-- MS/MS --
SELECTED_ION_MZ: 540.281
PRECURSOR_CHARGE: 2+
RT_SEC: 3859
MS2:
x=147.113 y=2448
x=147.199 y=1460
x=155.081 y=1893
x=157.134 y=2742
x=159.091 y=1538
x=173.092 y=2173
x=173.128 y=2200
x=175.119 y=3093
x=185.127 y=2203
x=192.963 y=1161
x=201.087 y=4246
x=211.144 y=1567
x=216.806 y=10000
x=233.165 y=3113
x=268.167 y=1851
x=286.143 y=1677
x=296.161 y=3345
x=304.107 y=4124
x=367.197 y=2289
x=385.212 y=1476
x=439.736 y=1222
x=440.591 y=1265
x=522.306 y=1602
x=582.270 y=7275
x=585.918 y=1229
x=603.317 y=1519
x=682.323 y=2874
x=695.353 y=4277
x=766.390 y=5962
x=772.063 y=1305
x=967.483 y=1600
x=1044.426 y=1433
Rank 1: EAIAIFMER (0.99)
PTMs: none
Molecular formula: C48H78N12O14S
Calculated monoisotopic mass: 1078.5481 Da
Cleavages seen: 5 of 8
Source protein: GB1/RHD3-type G domain-containing protein (LOC107131333, E1B824)
Species: Bos taurus
Precursor neutral mass: 1078.547 Da
Stretches of unproven order: E1-A2, F6-E8
Matched peaks:
175.119 y(1)
582.270 y(4)
695.353 y(5)
766.390 y(6)
201.087 b(2)
385.212 b(4)
296.161 b(3)-H2O
367.197 b(4)-H2O
173.092 a(2)

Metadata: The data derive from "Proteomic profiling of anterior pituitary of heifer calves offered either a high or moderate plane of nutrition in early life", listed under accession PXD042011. Source species: Bos taurus. Recorded for this sample: material: anterior pituitary; time: 21 weeks of age. Proteins were cut into peptides with trypsin. Data were collected with HCD fragmentation on Q Exactive HF.